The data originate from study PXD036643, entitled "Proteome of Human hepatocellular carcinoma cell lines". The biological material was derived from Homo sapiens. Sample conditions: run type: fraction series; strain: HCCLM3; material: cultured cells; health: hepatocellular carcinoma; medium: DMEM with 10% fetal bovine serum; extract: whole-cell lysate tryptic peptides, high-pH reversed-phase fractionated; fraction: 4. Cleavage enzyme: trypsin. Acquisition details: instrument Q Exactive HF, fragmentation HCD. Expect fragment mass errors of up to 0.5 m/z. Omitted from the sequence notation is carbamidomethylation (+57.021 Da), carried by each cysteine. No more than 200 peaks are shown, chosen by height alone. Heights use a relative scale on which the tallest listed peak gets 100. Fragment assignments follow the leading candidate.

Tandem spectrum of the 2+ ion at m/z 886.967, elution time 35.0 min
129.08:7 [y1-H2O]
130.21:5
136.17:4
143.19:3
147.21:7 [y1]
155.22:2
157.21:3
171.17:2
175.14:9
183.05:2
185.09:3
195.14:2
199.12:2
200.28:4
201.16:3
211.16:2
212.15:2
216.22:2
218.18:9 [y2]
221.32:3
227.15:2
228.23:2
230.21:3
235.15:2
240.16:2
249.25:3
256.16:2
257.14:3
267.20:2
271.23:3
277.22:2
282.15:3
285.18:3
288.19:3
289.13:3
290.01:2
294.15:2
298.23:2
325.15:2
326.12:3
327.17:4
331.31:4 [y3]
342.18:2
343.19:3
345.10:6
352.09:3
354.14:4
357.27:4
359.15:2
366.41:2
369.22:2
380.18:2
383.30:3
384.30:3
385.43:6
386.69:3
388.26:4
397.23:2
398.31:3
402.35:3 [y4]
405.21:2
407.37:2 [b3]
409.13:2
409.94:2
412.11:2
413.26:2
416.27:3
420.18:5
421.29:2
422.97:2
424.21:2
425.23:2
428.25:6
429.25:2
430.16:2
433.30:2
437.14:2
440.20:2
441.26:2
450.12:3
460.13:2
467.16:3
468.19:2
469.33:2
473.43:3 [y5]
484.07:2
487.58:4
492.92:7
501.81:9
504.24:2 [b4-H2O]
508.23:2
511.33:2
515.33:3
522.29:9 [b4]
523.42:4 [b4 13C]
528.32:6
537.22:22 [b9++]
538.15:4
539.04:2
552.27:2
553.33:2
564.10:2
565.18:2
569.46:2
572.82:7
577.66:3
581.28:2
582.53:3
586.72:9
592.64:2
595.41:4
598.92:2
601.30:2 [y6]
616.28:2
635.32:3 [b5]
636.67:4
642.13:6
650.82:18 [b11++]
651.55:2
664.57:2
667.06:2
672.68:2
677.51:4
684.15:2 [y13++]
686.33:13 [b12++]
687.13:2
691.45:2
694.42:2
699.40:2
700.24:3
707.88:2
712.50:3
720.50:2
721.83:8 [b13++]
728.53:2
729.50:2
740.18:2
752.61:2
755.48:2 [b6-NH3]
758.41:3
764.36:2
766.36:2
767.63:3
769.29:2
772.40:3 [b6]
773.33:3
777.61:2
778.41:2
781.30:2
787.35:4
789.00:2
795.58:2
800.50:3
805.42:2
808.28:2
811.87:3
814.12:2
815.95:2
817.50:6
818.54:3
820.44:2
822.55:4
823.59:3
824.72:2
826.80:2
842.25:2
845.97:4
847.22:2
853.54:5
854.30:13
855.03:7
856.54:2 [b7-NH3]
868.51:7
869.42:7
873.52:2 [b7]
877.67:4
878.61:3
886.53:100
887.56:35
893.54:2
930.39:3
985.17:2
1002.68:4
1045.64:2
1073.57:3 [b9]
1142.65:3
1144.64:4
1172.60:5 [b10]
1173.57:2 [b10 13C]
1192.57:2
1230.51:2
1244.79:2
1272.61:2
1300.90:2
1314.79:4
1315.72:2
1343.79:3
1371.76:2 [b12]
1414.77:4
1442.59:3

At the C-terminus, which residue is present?
Lysine (K).

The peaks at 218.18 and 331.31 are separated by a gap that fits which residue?
The interval measures 113.13 and matches leucine or isoleucine (L/I), residue mass 113.08.

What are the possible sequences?
YRSDIHTEAVQAALAK, confident

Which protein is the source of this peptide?
Disco-interacting protein 2 homolog B (DIP2B, Q9P265), residues 98 to 113.

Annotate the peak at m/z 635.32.
The peak at m/z 635.32 belongs to b5, i.e. the first 5 residues (YRSDI), charge 1+.

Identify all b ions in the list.
b3, b4, b5, b6, b7, b9, b10, b11, b12 and b13.

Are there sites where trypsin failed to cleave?
Yes, 1; the enzyme did not cut after R2.